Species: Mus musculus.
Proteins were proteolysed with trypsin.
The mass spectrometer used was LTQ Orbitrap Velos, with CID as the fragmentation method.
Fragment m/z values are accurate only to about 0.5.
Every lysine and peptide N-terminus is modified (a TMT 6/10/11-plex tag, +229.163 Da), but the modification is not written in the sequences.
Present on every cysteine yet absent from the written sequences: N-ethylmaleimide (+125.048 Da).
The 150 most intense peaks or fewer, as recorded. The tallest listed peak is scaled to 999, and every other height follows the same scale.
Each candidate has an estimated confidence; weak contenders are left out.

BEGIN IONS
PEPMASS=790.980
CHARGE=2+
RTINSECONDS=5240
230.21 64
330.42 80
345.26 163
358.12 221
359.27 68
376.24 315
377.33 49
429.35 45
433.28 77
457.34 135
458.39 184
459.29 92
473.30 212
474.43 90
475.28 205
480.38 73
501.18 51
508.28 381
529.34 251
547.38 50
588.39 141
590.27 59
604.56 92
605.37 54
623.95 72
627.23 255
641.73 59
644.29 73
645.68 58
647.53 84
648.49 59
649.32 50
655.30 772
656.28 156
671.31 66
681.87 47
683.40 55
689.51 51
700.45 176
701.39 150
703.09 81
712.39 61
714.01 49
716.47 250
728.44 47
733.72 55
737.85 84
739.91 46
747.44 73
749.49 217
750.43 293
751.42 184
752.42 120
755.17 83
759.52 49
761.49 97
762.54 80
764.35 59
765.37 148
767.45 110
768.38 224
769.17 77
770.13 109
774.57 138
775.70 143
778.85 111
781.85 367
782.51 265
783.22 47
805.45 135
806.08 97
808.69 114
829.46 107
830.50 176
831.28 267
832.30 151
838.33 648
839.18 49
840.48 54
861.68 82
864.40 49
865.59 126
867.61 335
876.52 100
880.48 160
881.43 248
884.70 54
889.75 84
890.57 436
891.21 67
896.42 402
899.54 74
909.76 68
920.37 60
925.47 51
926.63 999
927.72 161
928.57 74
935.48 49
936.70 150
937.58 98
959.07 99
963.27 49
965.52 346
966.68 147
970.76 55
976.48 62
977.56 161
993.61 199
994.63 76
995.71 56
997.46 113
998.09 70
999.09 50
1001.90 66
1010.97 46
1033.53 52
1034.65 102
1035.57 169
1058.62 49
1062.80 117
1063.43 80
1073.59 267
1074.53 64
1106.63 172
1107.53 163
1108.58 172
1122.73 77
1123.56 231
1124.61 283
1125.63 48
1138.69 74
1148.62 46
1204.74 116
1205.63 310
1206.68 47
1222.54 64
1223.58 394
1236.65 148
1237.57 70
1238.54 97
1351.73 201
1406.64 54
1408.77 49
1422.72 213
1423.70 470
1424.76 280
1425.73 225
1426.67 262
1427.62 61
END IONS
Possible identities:
  DYFPIQLVK 99%
Mods: only the fixed ones | Calculated monoisotopic mass: 1579.9380 Da | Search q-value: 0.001 | Source protein: Diacylglycerol O-acyltransferase 2 (Dgat2, Q9DCV3) | Residues: 138-146 | Precursor neutral mass: 1579.945 Da
Labelled peaks:
376.24: y1
475.28: y2
588.39: y3
716.47: y4
829.46: y5
926.63: y6
1073.59: y7
1236.65: y8
345.26: b1
508.28: b2
655.30: b3
993.61: b6
1106.63: b7
1205.63: b8
457.34: y2-H2O
976.48: b6-NH3
627.23: a3
781.85: parent-H2O++
377.33: y1 iso1
656.28: b3 iso1
927.72: y6 iso1
994.63: b6 iso1
1074.53: y7 iso1
1206.68: b8 iso1
1237.57: y8 iso1